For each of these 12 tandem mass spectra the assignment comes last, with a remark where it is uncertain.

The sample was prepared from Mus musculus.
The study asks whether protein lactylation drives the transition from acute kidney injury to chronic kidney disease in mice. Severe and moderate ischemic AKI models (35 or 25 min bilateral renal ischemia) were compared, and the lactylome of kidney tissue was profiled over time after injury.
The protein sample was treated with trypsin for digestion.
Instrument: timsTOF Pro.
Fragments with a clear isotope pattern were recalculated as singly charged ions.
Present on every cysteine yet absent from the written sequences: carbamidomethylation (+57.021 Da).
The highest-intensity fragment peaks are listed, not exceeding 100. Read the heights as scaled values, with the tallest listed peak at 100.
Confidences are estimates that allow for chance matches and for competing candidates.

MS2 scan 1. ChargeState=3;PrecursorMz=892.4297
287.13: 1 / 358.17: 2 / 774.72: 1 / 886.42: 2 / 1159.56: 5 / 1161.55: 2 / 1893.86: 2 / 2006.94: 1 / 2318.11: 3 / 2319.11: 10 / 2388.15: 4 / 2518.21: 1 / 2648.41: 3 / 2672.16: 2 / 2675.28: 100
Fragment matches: y16 1893.86 | y17 +L 2006.94 | y19 +PK(hib) 2318.11 | y19++ 1159.56 | b3 +GTQ 287.13 | b4 +A 358.17 | prec-H2O+++ 886.42 | prec 2675.28
Suggested sequence: GTQAPK(hib)LAENFCVCHLATGDMLR
Match probability: 40%
Observed mass: 2674.267 Da

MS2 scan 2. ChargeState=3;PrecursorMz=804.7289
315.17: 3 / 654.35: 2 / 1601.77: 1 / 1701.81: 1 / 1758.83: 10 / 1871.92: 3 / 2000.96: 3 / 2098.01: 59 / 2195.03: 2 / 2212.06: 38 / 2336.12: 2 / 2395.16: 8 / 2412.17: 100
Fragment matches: none
Suggested sequence: not identified
Observed mass: 2411.165 Da

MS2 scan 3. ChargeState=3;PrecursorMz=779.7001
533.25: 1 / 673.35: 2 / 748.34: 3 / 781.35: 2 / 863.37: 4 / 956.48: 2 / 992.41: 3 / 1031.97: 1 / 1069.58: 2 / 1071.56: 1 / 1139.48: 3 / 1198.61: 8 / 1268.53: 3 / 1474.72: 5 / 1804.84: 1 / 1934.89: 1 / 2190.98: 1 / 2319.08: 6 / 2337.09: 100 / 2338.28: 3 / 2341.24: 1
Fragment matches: y4 533.25 | y6 +SQ 748.34 | y7 +D 863.37 | y8 +E 992.41 | y9 +F 1139.48 | y10 +E 1268.53 | b7 956.48 | b8 +I 1069.58 | b9 +E 1198.61 | b10++ +F 673.35 | b11 +E 1474.72 | b14 +DSQ 1804.84 | b17 +EQE 2190.98 | prec 2337.09
Suggested sequence: KHAEEK(hib)FIEFEDSQEQEK
Match probability: 30%
Next best: K(hib)HAEEKFIEFEDSQEQEK - 5%
Observed mass: 2336.078 Da

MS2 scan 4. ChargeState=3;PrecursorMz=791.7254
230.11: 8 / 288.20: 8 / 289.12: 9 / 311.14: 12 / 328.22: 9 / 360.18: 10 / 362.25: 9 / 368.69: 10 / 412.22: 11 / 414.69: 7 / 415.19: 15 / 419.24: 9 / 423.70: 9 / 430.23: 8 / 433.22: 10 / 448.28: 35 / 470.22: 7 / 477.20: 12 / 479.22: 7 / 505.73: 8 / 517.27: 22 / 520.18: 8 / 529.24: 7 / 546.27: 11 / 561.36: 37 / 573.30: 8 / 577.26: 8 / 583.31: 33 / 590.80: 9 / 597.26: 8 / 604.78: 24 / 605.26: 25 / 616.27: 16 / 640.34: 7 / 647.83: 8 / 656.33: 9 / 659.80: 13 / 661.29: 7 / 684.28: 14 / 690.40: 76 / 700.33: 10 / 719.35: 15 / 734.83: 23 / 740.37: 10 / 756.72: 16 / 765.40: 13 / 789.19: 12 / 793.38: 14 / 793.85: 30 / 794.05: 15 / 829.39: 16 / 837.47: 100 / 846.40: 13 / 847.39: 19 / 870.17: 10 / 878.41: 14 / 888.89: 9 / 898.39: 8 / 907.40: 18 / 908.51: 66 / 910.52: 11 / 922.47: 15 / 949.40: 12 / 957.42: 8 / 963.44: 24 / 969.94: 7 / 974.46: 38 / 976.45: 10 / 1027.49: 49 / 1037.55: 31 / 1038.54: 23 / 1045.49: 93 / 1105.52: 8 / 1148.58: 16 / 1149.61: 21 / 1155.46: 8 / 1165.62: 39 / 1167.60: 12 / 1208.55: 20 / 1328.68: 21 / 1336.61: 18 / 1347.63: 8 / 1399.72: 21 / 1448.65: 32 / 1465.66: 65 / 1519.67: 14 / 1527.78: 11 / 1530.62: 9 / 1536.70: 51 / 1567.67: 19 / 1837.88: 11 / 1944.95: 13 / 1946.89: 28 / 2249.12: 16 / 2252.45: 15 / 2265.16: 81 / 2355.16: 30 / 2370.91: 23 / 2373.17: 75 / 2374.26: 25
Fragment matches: y3 +SK(hib)K 448.28 | y4 +I 561.36 | y5 +E 690.40 | y6 +F 837.47 | y6++ 419.24 | y7 +A 908.51 | y8 +E 1037.55 | y9 +Q 1165.62 | y9++ 583.31 | y10 +Y 1328.68 | y11 +A 1399.72 | y12 +Q 1527.78 | b2 +QT 230.11 | b4 +TV 430.23 | b5 +S 517.27 | b8 +NSQ 846.40 | b9 +Q 974.46 | b10 +A 1045.49 | b11 +Y 1208.55 | b12 +Q 1336.61 | b13 +E 1465.66 | b14 +A 1536.70 | y9-NH3 1148.58 | y10-NH3++ 656.33 | b4-H2O 412.22 | b7-H2O 700.33 | b9-NH3 957.42 | b10-H2O 1027.49 | b13-NH3 1448.65 | b14-NH3 1519.67 | b19-NH3++ 1105.52 | prec 2373.17 | SQQA internal 415.19 | EAFE internal 477.20
Suggested sequence: QTTVSNSQQAYQEAFEISK(hib)K
Match probability: 90%
Modified residues: hydroxyisobutyrylation on K19
Intensity explained: 53%
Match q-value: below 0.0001
Observed mass: 2372.154 Da

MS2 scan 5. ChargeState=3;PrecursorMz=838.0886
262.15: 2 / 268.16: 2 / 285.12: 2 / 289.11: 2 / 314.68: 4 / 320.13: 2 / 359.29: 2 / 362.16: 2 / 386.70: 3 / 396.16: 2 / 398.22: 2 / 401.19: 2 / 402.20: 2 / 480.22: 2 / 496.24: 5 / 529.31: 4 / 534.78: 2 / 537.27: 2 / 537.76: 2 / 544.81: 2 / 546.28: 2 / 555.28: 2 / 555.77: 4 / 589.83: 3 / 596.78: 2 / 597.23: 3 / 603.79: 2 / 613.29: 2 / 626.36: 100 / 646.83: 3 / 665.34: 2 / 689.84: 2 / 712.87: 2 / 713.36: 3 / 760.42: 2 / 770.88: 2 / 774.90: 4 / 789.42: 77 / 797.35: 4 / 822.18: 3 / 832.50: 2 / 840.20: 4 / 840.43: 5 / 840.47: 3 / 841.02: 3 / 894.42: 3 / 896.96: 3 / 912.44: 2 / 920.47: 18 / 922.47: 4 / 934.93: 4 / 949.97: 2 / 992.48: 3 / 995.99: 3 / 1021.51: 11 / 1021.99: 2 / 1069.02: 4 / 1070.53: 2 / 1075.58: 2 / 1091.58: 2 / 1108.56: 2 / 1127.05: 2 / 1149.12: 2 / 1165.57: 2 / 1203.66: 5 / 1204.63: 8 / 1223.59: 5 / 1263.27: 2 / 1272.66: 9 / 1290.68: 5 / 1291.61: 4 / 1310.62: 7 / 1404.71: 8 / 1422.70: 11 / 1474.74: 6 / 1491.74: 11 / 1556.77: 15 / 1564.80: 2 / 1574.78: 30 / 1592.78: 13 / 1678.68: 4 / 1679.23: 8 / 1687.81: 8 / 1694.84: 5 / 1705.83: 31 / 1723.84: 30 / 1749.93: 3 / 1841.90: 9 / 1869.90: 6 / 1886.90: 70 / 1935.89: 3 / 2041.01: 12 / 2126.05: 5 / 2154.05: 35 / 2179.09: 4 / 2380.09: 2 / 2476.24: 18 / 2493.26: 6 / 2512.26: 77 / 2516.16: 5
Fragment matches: y2 +SR 262.15 | y5 +GLP 529.31 | y6 +P 626.36 | y7 +Y 789.42 | y8 +M 920.47 | y9 +T 1021.51 | y11 +GS 1165.57 | y14 +LSG 1422.70 | b7++ 496.24 | b9 +VL 1203.66 | b10 +S 1290.68 | b12 +GG 1404.71 | b13 +S 1491.74 | b14 +T 1592.78 | b15 +M 1723.84 | b16 +Y 1886.90 | b17++ +P 992.48 | b19 +GL 2154.05 | y7-NH3++ 386.70 | y13-H2O 1291.61 | b8-NH3++ 537.27 | b10-H2O 1272.66 | b11-H2O++ 665.34 | b13-NH3 1474.74 | b14-H2O 1574.78 | b15-H2O 1705.83 | b16-H2O++ 934.93 | b19-NH3++ 1069.02 | a14 1564.80 | a19 2126.05 | prec 2512.26 | PGL internal 268.16 | SGGS internal 289.11 | STM internal 320.13 | TMY internal 396.16
Suggested sequence: SEFYK(hib)HIVLSGGSTMYPGLPSR
Match probability: 45%
Observed mass: 2511.244 Da

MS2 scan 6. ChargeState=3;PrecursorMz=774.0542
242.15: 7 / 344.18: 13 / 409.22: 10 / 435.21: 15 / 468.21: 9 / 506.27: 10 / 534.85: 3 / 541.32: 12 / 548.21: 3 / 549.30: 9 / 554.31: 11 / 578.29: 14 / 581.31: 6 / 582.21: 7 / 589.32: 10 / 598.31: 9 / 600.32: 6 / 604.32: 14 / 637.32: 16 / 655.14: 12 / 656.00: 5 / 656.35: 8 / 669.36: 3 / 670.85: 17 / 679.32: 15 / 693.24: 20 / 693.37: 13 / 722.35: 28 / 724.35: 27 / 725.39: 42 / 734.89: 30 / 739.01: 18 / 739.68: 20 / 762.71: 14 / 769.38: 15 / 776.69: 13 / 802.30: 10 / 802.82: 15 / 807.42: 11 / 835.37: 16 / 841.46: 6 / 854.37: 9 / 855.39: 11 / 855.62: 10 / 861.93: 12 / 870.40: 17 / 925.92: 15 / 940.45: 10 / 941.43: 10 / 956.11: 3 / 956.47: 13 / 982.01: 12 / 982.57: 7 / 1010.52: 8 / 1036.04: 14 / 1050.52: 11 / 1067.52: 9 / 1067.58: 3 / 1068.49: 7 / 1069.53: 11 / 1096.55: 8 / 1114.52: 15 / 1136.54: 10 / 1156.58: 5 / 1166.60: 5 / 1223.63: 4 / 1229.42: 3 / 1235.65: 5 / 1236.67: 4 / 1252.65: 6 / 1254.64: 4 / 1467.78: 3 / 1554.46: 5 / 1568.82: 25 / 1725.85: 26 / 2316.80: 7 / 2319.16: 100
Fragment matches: y3 +YAR 409.22 | y5 +EW 724.35 | y7 +K(hib)E 1067.52 | y8 +V 1166.60 | y9 +G 1223.63 | y16++ 982.01 | b9 1010.52 | b13 1467.78 | b15 +EE 1725.85 | b16++ +W 956.47 | y6-H2O 835.37 | b4-H2O 468.21 | b11-H2O 1136.54 | b12-H2O 1235.65 | b13-H2O++ 725.39
Suggested sequence: EDLQLDKPASGVK(hib)EEWYAR
Match probability: 90%
Modified residues: hydroxyisobutyrylation on K13
Intensity explained: 20%
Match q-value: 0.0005
Observed mass: 2319.141 Da

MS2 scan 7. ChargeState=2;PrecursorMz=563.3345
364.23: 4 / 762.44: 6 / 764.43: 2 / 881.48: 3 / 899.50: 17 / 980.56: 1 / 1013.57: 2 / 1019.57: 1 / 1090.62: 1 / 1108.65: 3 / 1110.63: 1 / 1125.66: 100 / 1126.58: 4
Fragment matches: y6 762.44 | y7 +H 899.50 | b3 +IIH 364.23 | y7-H2O 881.48 | prec 1125.66
Suggested sequence: IIHSSVQK(hib)K
Match probability: 35%
Observed mass: 1124.654 Da

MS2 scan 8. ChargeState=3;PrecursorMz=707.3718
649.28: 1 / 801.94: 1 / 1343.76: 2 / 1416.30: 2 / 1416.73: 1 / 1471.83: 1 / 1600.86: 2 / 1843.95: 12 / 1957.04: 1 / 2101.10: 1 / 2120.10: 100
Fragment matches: y11 1471.83 | y12 +E 1600.86 | y14 +DQ 1843.95 | y15 +I 1957.04 | b5 649.28 | prec 2120.10
Suggested sequence: YIDQEELNK(hib)TKPIWTR
Match probability: 25%
Next best: YIDQEELNKTK(hib)PIWTR - 15%
Observed mass: 2119.094 Da

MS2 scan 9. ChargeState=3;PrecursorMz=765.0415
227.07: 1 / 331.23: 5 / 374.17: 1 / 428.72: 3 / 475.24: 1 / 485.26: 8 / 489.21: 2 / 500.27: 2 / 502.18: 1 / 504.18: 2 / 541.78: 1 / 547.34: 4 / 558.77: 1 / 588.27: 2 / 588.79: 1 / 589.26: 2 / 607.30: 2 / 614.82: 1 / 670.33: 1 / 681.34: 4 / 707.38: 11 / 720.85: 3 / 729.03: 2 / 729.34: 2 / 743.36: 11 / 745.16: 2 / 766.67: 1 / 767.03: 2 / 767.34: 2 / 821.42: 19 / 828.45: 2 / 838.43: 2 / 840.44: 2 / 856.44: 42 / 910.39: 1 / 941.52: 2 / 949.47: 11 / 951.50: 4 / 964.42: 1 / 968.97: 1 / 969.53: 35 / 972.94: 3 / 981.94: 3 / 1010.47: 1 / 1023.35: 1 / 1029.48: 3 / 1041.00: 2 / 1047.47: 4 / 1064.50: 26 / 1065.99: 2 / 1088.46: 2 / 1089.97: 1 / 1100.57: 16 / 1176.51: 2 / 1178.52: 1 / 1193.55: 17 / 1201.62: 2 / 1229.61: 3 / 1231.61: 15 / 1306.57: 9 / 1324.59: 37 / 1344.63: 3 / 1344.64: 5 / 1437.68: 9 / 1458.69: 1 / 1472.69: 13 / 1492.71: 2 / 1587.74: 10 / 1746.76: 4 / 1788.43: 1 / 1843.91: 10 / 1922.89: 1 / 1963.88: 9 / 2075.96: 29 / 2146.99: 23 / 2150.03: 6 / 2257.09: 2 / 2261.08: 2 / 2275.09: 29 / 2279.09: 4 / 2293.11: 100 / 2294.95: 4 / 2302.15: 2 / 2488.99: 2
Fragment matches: y3 +LAK 331.23 | y10 1324.59 | y11 +I 1437.68 | y15 1922.89 | b4 500.27 | b6 +DQ 743.36 | b7 +I 856.44 | b7++ 428.72 | b8 +I 969.53 | b8++ 485.26 | b15++ 981.94 | b16 +L 2075.96 | b17 +A 2146.99 | y10-H2O 1306.57 | b7-H2O 838.43 | b8-H2O 951.50 | b15-H2O++ 972.94 | b16-H2O++ 1029.48 | a7 828.45 | prec 2293.11 | EEDQ internal 502.18
Suggested sequence: KLEEDQIIM(ox)EDQNCK(lac)LAK
Match probability: 40%
Observed mass: 2292.103 Da

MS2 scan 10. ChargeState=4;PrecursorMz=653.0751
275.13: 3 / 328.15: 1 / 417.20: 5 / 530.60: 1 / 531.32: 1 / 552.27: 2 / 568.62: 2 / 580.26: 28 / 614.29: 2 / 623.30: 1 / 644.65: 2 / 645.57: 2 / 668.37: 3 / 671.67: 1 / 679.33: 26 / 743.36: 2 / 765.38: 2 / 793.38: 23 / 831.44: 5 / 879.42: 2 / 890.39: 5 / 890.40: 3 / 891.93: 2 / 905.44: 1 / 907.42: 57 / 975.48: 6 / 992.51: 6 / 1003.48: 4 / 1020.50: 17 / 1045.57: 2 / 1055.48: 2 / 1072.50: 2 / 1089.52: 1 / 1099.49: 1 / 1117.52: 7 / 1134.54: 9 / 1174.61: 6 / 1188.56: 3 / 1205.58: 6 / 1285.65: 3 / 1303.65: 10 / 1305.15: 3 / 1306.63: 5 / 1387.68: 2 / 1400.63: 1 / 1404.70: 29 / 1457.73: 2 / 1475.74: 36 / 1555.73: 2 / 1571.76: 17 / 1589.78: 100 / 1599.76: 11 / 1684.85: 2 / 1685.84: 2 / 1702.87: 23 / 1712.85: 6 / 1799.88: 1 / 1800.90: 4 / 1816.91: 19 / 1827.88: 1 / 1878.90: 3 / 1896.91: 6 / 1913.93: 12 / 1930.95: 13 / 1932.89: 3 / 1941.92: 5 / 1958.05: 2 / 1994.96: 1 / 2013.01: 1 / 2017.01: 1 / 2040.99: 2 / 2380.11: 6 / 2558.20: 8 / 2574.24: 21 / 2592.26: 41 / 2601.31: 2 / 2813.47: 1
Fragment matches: y5 531.32 | y6 +H 668.37 | y7 +Y 831.44 | y8 +K(hib) 1045.57 | y9 +E 1174.61 | y10 +E 1303.65 | y11 +T 1404.70 | y12 +A 1475.74 | y13 +N 1589.78 | y13+++ 530.60 | y14 +L 1702.87 | y15 +N 1816.91 | y16 +N 1930.95 | b2 +HH 275.13 | b4 +AA 417.20 | b5 +Y 580.26 | b6 +V 679.33 | b7 +N 793.38 | b8 +N 907.42 | b9 +L 1020.50 | b10 +N 1134.54 | b11 +A 1205.58 | b12 +T 1306.63 | b16 1941.92 | y10-H2O 1285.65 | y11-NH3 1387.68 | y12-H2O 1457.73 | y13-H2O 1571.76 | y14-H2O 1684.85 | y14-NH3 1685.84 | y15-NH3 1799.88 | y16-NH3 1913.93 | y17-NH3 2013.01 | b3-H2O 328.15 | b8-NH3 890.39 | b9-NH3 1003.48 | b10-NH3 1117.52 | b11-NH3 1188.56 | a5 552.27 | a7 765.38 | a8 879.42 | a9 992.51 | prec++ 1305.15
Suggested sequence: HHAAYVNNLNATEEK(hib)YHEALAK
Match probability: 90%
Modified residues: hydroxyisobutyrylation on K15
Intensity explained: 77%
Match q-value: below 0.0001
Observed mass: 2608.271 Da

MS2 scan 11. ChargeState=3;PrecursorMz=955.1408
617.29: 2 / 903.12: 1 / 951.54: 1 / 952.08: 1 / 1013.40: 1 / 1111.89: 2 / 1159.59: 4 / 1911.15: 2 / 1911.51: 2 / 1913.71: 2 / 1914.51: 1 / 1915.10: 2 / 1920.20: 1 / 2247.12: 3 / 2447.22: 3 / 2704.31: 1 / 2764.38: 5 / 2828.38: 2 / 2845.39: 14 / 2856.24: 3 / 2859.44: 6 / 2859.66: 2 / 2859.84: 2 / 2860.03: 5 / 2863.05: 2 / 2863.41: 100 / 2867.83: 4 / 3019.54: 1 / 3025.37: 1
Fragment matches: y18 2247.12 | y19++ +A 1159.59 | b7 617.29 | prec 2863.41
Suggested sequence: GTTGTQASFLQLFEGDHQK(hib)VEQLDK
Match probability: 25%
Next best: GTTGTQASFLQLFEGDHQKVEQLDK(hib) - 10%
Observed mass: 2862.401 Da

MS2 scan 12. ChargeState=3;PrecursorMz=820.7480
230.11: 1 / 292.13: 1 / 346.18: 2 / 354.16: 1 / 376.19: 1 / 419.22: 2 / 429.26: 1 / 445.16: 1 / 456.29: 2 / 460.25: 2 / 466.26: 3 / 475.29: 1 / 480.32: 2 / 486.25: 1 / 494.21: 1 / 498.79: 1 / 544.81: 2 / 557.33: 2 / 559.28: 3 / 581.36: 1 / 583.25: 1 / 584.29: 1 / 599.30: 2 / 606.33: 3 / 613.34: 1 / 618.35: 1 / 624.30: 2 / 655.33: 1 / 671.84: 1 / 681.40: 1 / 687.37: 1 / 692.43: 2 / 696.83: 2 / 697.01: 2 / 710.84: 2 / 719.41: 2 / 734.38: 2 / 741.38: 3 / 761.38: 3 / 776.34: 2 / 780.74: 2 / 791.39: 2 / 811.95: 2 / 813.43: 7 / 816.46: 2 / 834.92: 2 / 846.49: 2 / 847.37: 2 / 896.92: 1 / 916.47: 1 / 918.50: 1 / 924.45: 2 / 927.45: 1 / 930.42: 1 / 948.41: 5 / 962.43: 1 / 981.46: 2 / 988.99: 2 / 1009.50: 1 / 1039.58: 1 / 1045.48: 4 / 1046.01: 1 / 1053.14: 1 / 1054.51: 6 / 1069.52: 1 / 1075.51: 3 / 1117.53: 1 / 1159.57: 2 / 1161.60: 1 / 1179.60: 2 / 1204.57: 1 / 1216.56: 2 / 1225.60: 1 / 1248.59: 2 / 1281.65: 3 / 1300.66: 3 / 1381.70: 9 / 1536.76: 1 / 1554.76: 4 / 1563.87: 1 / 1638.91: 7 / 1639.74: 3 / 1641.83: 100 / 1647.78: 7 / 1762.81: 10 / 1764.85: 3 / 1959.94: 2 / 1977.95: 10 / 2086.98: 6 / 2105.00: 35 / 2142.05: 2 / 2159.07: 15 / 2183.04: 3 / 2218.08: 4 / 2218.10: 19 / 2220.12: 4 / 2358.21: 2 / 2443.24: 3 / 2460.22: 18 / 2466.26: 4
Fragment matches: y7 847.37 | y8 +T 948.41 | y11++ +SLV 624.30 | y15 1647.78 | y16 +D 1762.81 | y17++ +K(hib) 988.99 | y18 +Q 2105.00 | y19 +I 2218.10 | b6 813.43 | b11 1300.66 | b19 2183.04 | y17-NH3 1959.94 | y18-H2O 2086.98 | b4-H2O 466.26 | prec 2460.22
Suggested sequence: ELIQK(hib)DDITASLVTTDHSEMK
Match probability: 90%
Modified residues: hydroxyisobutyrylation on K5
Intensity explained: 30%
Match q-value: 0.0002
Observed mass: 2459.222 Da